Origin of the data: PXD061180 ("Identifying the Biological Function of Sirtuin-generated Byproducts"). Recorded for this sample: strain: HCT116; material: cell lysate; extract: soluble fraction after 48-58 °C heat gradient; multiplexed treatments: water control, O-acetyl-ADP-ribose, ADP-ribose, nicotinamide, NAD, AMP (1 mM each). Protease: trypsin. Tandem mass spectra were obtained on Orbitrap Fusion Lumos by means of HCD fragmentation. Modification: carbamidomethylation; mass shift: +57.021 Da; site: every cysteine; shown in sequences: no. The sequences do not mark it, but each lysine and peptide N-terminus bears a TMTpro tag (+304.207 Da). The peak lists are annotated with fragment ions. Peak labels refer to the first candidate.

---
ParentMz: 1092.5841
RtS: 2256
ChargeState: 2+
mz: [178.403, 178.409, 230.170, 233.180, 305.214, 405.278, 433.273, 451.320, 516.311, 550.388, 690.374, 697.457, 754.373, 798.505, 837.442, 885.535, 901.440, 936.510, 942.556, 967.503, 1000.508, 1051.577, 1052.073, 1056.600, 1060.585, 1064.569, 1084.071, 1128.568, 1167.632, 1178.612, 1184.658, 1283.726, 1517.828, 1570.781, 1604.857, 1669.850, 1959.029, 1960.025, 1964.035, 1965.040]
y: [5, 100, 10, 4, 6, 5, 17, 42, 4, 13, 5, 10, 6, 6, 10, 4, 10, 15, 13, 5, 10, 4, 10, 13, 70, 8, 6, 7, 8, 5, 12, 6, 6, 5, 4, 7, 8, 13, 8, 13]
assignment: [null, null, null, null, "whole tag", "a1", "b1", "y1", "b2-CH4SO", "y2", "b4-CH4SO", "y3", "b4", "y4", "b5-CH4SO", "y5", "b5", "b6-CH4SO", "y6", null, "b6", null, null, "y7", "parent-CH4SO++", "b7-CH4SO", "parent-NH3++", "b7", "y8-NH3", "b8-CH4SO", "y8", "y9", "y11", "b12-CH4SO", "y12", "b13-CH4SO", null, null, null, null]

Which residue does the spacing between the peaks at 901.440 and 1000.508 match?
Gap of 99.068 observed, consistent with residue mass 99.068 for valine (V).

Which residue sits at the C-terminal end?
Lysine (K).

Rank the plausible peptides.
* QM(ox)SSFVQNGSTFVK [0.99]

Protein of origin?
Glycogen debranching enzyme (AGL, P35573), residues 1025 to 1038.

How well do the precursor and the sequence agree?
Theory gives m/z 1092.5844; the error is then -0.2 ppm.

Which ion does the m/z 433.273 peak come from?
Peak m/z 433.273 -> b1: the first residue (Q), charge 1+.